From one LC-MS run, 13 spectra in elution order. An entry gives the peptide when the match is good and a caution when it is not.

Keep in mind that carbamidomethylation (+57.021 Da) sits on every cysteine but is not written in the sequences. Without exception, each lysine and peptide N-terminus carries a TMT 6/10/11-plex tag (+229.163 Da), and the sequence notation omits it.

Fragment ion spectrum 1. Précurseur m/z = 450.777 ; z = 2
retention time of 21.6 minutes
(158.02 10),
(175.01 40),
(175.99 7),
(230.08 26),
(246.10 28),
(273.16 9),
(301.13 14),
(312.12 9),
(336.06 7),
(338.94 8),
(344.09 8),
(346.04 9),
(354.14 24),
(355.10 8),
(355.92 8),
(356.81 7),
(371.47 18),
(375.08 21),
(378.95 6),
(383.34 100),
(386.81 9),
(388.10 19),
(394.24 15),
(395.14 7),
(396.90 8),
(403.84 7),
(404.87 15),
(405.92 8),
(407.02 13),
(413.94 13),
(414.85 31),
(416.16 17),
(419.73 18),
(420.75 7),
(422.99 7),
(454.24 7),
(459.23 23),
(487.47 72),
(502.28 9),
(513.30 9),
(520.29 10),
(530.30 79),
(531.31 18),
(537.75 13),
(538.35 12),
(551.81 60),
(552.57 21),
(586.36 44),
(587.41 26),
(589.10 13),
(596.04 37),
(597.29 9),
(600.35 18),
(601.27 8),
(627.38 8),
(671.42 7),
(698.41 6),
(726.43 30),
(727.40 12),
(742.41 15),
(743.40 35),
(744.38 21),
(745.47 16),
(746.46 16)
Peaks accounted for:
y(1) +R	175.01
y(5)	513.30
y(6) +S	600.35
b(1) +A	301.13
b(2) +S	388.10
b(3) +A	459.23
b(4) +A	530.30
b(5) +P	627.38
b(6) +V	726.43
a(1)	273.16
a(6)	698.41
b(4) isotope	531.31
y(6) isotope	601.27
b(6) isotope	727.40
Suggested sequence: ASAAPVR, 0.80

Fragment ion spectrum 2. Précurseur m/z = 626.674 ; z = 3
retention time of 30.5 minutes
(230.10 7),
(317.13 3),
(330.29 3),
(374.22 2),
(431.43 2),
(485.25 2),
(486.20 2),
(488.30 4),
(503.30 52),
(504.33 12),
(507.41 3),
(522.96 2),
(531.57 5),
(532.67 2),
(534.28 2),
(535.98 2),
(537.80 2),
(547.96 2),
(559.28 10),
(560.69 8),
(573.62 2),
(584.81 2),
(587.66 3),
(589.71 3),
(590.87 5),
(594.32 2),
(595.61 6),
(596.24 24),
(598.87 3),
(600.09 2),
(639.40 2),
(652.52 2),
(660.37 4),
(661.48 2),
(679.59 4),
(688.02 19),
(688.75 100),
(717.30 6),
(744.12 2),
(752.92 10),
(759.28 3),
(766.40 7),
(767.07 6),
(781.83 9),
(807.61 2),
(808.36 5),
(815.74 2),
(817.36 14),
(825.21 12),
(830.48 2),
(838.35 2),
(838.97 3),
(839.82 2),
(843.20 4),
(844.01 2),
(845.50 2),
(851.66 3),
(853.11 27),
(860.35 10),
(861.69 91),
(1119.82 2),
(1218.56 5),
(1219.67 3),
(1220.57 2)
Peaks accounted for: none made
Suggested sequence: not identified

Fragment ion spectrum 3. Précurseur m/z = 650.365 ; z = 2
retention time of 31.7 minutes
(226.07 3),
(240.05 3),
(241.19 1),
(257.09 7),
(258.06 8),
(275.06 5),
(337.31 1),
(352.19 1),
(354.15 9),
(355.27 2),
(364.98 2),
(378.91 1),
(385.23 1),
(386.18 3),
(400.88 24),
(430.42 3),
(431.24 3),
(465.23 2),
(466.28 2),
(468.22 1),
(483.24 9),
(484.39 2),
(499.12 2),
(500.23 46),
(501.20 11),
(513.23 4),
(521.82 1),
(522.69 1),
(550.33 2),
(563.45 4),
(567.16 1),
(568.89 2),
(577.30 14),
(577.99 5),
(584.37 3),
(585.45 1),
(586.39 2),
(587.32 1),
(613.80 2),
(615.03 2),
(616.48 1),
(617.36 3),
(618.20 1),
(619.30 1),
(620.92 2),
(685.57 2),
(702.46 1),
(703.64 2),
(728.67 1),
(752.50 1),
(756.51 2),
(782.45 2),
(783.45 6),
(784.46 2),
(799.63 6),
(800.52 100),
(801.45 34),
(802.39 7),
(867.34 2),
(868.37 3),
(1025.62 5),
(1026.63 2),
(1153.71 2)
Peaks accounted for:
y(2) +QQ	275.06
y(4) +PQ	500.23
b(3) +RVV	584.37
b(5) +TD	800.52
b(5) 2+	400.88
b(7) +PQ	1025.62
b(7) 2+	513.23
b(8) 2+ +Q	577.30
y(2)-H2O	257.09
y(2)-NH3	258.06
y(4)-NH3	483.24
b(5)-NH3	783.45
y(4)-NH3 isotope	484.39
y(4) isotope	501.20
b(3) isotope	585.45
b(5)-NH3 isotope	784.46
b(5) isotope	801.45
b(7) isotope	1026.63
Suggested sequence: RVVTDPQQQ, 0.95
Calculated monoisotopic mass: 1298.7146 Da; Share of listed intensity explained: 73%; Organism: Pelagomonas calceolata; Order not fixed by the main ion series: R1-V3, T4-D5, P6-Q7

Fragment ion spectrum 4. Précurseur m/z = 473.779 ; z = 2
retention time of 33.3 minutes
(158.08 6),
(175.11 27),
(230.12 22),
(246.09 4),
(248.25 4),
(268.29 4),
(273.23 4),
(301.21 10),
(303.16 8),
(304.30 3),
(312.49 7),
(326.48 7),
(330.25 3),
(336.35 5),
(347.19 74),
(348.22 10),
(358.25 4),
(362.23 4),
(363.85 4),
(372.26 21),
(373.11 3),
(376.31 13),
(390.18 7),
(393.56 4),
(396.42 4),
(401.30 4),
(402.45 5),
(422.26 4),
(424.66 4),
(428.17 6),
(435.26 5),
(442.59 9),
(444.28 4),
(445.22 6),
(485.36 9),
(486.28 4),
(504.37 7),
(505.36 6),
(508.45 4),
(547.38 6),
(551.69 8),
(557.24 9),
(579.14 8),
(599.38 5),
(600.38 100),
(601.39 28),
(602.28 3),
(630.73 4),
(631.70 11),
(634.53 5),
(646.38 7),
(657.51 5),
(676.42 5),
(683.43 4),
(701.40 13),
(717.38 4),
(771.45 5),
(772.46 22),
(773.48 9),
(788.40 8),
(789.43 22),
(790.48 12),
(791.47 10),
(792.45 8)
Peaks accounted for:
y(1) +R	175.11
y(2) +A	246.09
y(3) +T	347.19
y(6) +ALD	646.38
b(1) +A	301.21
b(2) +A	372.26
b(3) +L	485.36
b(4) +D	600.38
b(5) +T	701.40
b(6) +A	772.46
y(1)-NH3	158.08
y(3)-NH3	330.25
y(4)-H2O	444.28
y(4)-NH3	445.22
y(5)-H2O	557.24
b(5)-H2O	683.43
a(1)	273.23
b(2) isotope	373.11
b(3) isotope	486.28
b(4) isotope	601.39
b(6) isotope	773.48
Suggested sequence: AALDTAR, 0.85
Calculated monoisotopic mass: 945.5446 Da; Share of listed intensity explained: 56%; Organism: Pelagomonas calceolata; Order not fixed by the main ion series: none

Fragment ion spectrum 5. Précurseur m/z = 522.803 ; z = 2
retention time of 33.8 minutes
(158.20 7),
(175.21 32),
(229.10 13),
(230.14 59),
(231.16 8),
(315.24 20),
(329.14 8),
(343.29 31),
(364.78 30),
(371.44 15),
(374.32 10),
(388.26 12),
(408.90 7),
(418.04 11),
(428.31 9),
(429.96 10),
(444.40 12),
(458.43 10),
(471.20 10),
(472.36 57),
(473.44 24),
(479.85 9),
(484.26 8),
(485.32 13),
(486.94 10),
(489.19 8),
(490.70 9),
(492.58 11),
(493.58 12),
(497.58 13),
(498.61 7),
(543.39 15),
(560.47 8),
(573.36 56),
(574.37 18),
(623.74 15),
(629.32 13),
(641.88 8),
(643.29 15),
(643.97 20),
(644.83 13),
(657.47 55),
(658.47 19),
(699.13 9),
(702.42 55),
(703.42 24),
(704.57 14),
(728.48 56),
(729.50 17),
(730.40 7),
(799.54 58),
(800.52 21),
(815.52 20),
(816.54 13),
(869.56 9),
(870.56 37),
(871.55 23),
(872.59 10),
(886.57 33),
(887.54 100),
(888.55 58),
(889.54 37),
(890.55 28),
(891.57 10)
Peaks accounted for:
y(1) +R	175.21
y(4) +AAA	388.26
y(6) +AN	573.36
y(7) +E	702.42
b(1) +L	343.29
b(2) +E	472.36
b(3) +A	543.39
b(4) +N	657.47
b(5) +A	728.48
b(6) +A	799.54
b(7) +A	870.56
y(1)-NH3	158.20
y(5)-NH3	485.32
a(1)	315.24
a(2)	444.40
b(2) isotope	473.44
y(6) isotope	574.37
b(4) isotope	658.47
y(7) isotope	703.42
b(5) isotope	729.50
b(6) isotope	800.52
b(7) isotope	871.55
Suggested sequence: LEANAAAR, 0.95
Calculated monoisotopic mass: 1043.5926 Da; Share of listed intensity explained: 48%; Organism: Pelagomonas calceolata; Order not fixed by the main ion series: none

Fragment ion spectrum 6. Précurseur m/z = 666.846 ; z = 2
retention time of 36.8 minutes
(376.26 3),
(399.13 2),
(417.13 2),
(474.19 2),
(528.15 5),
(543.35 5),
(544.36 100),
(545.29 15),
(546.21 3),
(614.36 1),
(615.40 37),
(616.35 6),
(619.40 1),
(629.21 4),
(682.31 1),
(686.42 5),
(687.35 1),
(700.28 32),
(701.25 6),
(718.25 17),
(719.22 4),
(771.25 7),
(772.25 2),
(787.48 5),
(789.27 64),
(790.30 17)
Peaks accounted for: none made
Suggested sequence: no confident match

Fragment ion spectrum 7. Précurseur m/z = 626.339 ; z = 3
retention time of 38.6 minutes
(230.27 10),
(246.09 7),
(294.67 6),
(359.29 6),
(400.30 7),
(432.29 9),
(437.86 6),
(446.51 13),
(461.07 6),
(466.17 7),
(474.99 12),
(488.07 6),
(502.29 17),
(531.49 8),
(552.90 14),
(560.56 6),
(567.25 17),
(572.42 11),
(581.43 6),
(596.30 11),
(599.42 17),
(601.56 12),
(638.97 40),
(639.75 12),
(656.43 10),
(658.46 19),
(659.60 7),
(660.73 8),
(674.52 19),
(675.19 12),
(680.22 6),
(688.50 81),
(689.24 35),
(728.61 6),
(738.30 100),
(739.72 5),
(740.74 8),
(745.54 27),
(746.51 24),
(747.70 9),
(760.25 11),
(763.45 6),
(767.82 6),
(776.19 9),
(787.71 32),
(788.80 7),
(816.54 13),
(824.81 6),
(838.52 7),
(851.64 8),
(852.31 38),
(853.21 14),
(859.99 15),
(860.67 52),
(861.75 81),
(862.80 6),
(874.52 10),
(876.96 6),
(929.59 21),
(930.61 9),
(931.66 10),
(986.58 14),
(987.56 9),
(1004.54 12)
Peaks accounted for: none made
Suggested sequence: unassigned

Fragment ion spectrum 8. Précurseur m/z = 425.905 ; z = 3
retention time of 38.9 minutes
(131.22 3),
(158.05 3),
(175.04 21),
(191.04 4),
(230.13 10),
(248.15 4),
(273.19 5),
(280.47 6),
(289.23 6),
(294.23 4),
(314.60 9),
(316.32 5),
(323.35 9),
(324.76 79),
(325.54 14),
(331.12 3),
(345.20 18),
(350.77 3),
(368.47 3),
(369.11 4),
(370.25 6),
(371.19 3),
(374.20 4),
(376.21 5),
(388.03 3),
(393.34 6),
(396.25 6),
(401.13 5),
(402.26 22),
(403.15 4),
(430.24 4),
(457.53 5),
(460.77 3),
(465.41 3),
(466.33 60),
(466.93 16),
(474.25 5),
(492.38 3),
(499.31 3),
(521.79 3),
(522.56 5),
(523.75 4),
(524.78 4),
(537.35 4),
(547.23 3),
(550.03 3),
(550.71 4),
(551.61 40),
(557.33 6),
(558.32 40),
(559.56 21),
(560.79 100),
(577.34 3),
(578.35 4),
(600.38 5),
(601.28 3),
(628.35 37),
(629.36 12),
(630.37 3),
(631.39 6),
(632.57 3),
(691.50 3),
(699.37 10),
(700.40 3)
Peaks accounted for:
y(1) +R	175.04
y(3) +VR	430.24
y(4) +F	577.34
y(4) 2+	289.23
y(5) 2+ +A	324.76
y(8) 2+ +GPE	466.33
b(1) +D	345.20
b(2) +G	402.26
b(3) +P	499.31
b(4) +E	628.35
b(4) 2+	314.60
b(5) +A	699.37
b(8) 2+ +FVR	551.61
a(2)	374.20
b(2) isotope	403.15
b(4) isotope	629.36
b(5) isotope	700.40
Suggested sequence: DGPEAFVRR, 0.98
Calculated monoisotopic mass: 1274.6934 Da; Share of listed intensity explained: 47%; Organism: Pelagomonas calceolata; Order not fixed by the main ion series: V7-R8

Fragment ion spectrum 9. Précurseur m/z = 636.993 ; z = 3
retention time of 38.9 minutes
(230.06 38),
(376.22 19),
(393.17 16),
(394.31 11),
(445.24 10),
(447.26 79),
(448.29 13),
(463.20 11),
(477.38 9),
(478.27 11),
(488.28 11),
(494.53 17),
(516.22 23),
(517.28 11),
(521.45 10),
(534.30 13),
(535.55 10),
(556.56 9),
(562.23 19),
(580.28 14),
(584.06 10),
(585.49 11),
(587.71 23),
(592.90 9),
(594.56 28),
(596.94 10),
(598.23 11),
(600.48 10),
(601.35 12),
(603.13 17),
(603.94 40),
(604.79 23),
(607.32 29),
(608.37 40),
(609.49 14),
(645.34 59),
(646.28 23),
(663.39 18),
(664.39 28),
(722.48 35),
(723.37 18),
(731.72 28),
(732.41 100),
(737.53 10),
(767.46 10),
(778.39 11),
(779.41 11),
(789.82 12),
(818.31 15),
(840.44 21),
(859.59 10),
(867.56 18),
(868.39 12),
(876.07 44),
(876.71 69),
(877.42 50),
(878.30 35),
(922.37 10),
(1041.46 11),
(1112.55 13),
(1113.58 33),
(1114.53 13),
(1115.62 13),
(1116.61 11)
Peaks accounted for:
y(1) +K	376.22
y(2) +A	447.26
y(3) +D	562.23
y(4) +C	722.48
y(6) +AE	922.37
y(11) 2+	789.82
b(2) +TN	445.24
b(3) +A	516.22
b(4) +E	645.34
b(6) 2+ +WR	494.53
b(8) 2+ +AE	594.56
b(10) 2+ +CD	731.72
b(11) 2+ +A	767.46
a(3)	488.28
y(2) isotope	448.29
b(3) isotope	517.28
b(4) isotope	646.28
y(4) isotope	723.37
Suggested sequence: TNAEWRAECDAK, 0.99
Calculated monoisotopic mass: 1907.9565 Da; Share of listed intensity explained: 31%; Organism: Pelagomonas calceolata; Order not fixed by the main ion series: W5-R6, A7-E8

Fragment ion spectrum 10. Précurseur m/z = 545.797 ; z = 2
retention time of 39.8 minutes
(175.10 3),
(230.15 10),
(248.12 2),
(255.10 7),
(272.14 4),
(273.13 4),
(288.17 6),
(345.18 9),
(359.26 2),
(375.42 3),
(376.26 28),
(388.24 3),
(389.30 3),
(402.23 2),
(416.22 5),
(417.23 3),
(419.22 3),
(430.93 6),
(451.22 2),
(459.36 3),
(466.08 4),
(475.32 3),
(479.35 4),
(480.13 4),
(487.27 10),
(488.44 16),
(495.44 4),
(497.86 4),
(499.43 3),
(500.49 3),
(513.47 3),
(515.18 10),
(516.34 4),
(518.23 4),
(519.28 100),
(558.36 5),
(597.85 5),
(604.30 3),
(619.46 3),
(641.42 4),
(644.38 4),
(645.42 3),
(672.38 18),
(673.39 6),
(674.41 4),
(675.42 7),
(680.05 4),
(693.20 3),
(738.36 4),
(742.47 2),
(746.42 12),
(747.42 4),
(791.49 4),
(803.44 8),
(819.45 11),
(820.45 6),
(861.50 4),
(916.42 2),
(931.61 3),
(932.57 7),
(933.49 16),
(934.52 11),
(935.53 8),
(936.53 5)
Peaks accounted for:
y(1) +R	175.10
y(2) +P	272.14
y(3) +F	419.22
y(5) +AN	604.30
y(6) +A	675.42
y(7) +A	746.42
b(1) +D	345.18
b(2) +A	416.22
b(3) +A	487.27
b(4) +A	558.36
b(5) +N	672.38
b(6) +F	819.45
b(7) +P	916.42
y(3)-NH3	402.23
a(2)	388.24
a(3)	459.36
a(5)	644.38
a(6)	791.49
b(5) isotope	673.39
y(7) isotope	747.42
b(6) isotope	820.45
Suggested sequence: DAAANFPR, 0.95
Calculated monoisotopic mass: 1089.5770 Da; Share of listed intensity explained: 27%; Organism: Pelagomonas calceolata; Order not fixed by the main ion series: none

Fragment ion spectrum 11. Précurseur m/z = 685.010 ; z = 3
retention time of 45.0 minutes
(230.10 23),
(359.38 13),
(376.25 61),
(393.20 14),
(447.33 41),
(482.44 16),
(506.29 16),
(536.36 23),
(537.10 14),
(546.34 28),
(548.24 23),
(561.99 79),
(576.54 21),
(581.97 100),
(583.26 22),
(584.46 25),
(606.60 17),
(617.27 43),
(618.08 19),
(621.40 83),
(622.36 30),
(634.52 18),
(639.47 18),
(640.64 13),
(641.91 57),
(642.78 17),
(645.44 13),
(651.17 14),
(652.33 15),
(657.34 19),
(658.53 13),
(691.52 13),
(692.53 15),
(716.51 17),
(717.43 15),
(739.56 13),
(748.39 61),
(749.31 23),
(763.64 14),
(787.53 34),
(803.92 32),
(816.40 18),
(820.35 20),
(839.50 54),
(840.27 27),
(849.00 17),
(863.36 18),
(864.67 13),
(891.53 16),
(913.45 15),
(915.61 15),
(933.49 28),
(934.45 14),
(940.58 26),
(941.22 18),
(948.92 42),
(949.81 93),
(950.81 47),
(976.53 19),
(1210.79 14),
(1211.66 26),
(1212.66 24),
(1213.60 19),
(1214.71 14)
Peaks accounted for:
y(1) +K	376.25
y(2) +A	447.33
y(3) +E	576.54
y(4) +D	691.52
y(5) +E	820.35
y(6) +A	891.53
b(6)	816.40
b(9) 2+ +M(+15.99)QA	581.97
b(10) 2+ +A	617.27
b(12) 2+ +ED	739.56
b(13) 2+ +E	803.92
b(14) 2+ +A	839.50
Suggested sequence: AESAEVM(+15.99)QAAEDEAK, 0.90
Calculated monoisotopic mass: 2052.0087 Da; Share of listed intensity explained: 25%; Organism: Pelagomonas calceolata; Order not fixed by the main ion series: A1-V6, M7-A9

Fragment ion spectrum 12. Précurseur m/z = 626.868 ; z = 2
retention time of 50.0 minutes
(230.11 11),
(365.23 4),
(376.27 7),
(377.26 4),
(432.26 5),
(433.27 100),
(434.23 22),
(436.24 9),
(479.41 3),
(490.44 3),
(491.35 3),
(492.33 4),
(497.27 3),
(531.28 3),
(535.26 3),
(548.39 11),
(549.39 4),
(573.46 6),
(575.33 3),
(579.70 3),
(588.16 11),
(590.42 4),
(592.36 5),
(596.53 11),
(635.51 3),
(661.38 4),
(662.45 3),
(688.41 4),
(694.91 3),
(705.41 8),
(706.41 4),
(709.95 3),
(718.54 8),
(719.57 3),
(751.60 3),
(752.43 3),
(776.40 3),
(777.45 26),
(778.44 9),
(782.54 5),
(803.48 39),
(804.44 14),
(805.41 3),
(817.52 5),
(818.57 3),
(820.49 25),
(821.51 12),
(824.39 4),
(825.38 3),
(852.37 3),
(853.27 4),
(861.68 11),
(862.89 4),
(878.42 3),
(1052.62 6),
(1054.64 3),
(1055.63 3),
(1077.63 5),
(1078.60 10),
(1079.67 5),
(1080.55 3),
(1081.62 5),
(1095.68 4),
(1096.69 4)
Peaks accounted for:
y(1) +K	376.27
y(2) +G	433.27
y(3) +D	548.39
y(4) +I	661.38
b(3) +YAQ	592.36
b(4) +I	705.41
b(5) +D	820.49
y(3)-NH3	531.28
b(3)-NH3	575.33
b(4)-NH3	688.41
b(5)-NH3	803.48
a(1)	365.23
a(2)	436.24
y(2) isotope	434.23
y(3) isotope	549.39
b(4) isotope	706.41
b(5)-NH3 isotope	804.44
b(5) isotope	821.51
Suggested sequence: YAQIDGK, 0.35

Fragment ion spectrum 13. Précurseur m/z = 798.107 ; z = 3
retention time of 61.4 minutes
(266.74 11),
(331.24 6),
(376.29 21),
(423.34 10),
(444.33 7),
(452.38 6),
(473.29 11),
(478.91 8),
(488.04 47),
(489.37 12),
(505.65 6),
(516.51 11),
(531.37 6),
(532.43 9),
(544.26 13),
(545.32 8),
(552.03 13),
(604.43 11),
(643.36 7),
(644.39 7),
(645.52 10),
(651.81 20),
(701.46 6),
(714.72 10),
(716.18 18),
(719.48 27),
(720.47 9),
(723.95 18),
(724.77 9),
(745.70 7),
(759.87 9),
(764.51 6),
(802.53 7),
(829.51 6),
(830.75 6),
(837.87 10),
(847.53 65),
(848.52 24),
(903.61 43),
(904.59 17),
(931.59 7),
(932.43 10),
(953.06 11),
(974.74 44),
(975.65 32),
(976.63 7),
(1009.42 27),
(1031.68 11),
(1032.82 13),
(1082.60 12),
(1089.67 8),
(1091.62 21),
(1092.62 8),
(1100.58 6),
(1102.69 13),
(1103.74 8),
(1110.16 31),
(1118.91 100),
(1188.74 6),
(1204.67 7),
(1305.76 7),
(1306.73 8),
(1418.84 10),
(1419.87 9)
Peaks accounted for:
y(2) +KR	532.43
y(5) 2+ +ALE	423.34
y(6) +E	974.74
y(6) 2+	488.04
y(7) +D	1089.67
y(8) +V	1188.74
y(9) 2+ +I	651.81
y(10) 2+ +E	716.18
y(17) 2+	1031.68
b(1) +T	331.24
b(2) +L	444.33
b(3) +S	531.37
b(5) +GG	645.52
b(9)	1091.62
b(10) +I	1204.67
b(12) +VD	1418.84
b(17)-H2O 2+	1100.58
y(6) isotope	975.65
b(9) isotope	1092.62
b(12) isotope	1419.87
Suggested sequence: TLSGGSTEEIVDEALEKR, 0.95
Calculated monoisotopic mass: 2391.2899 Da; Share of listed intensity explained: 30%; Organism: Pelagomonas calceolata; Order not fixed by the main ion series: S6-E8, A14-E16, K17-R18

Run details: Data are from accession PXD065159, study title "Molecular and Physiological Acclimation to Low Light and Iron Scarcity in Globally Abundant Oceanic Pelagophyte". The biological material was derived from Pelagomonas calceolata. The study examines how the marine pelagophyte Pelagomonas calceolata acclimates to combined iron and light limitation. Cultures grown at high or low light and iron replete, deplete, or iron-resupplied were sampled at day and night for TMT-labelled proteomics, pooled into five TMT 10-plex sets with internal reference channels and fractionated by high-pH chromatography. Cell pellets lysed, proteins reduced, alkylated, trypsin digested, C18 desalted, TMT10plex labelled with pooled reference channels, five sets fractionated by high-pH C18 and analysed on an LTQ Orbitrap Velos. Sample details: strain: CCMP1756; material: cells; medium: Aquil synthetic seawater; mixed conditions: iron replete, deplete and resupply at high and low light, day and night, plus pooled reference; fraction: 4. The proteins had been digested by trypsin. MS2 spectra: CID, acquired on LTQ Orbitrap Velos. Fragment m/z values are accurate only to about 0.5.